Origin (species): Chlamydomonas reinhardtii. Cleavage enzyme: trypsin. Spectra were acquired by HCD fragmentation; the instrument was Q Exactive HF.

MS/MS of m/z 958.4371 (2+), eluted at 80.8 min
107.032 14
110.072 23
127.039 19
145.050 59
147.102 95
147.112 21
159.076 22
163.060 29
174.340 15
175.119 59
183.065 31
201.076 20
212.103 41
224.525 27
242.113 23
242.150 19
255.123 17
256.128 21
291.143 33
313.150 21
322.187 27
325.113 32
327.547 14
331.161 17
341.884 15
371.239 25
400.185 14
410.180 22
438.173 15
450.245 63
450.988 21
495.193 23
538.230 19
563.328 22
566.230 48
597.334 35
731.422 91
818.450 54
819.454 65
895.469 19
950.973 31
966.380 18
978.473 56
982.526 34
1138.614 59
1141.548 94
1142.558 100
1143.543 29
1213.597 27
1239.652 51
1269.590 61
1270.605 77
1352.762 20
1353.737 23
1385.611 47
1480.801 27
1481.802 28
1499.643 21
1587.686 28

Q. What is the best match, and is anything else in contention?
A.
1. GTATSNDGAYC[Carbamidomethyl]SPALQFR (very strong, 99%)

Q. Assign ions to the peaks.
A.
mz,ion
175.12,y1
322.19,y2
450.25,y3
563.33,y4
731.42,y6
818.45,y7
978.47,y8
1141.55,y9
1269.59,y11
159.08,b2
331.16,b4
212.10,b3-H2O
313.15,b4-H2O
400.19,b5-H2O
256.13,int(SPA)
1142.56,y9 13C
1270.61,y11 13C

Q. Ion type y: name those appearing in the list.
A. y1, y2, y3, y4, y6, y7, y8, y9 and y11.

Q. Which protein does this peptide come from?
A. Fibrocystin-L (CHLRE_07g340450v5, A0A2K3DKH4), residues 2985 to 3002.

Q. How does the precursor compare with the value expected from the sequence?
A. The error is +3.5 ppm, given a calculated m/z of 958.4338.

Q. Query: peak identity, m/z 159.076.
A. The signal at m/z 159.076 corresponds to b2, namely the first 2 residues (GT), charge 1+.